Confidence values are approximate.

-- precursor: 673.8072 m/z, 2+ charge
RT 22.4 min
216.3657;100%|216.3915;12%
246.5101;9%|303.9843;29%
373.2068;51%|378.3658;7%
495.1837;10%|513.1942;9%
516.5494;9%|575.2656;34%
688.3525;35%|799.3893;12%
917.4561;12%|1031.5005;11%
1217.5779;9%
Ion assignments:
y3: 373.2068
y5: 575.2656
y6: 688.3525
y8: 917.4561
y9: 1031.5005
y11: 1217.5779
y7-NH3: 799.3893
b5-H2O: 513.1942
Top candidate: EGENTQISDPEK
Probability correct: 99%
Other possibilities: none in contention
Elemental formula: C54H87N15O25 | Theoretical neutral mass: 1345.5998 Da | Mass error: +0.1 ppm | Bonds covered: 6 of 11 | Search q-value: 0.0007 | Taxon: Danio rerio | Stretches of unproven order: G2-E3, T5-Q6, S8-D9, P10-K12

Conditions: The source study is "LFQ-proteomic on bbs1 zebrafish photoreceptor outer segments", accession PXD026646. Taxonomy: Danio rerio. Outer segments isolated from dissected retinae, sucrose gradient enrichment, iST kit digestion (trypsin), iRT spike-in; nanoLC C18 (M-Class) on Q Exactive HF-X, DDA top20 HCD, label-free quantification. Experimental condition: material: photoreceptor outer segments (retina); genotype: wild type sibling; time: adult, 5 months; extract: sucrose gradient enriched outer segments. Proteolysis was carried out with trypsin. How were the ions fragmented? By HCD.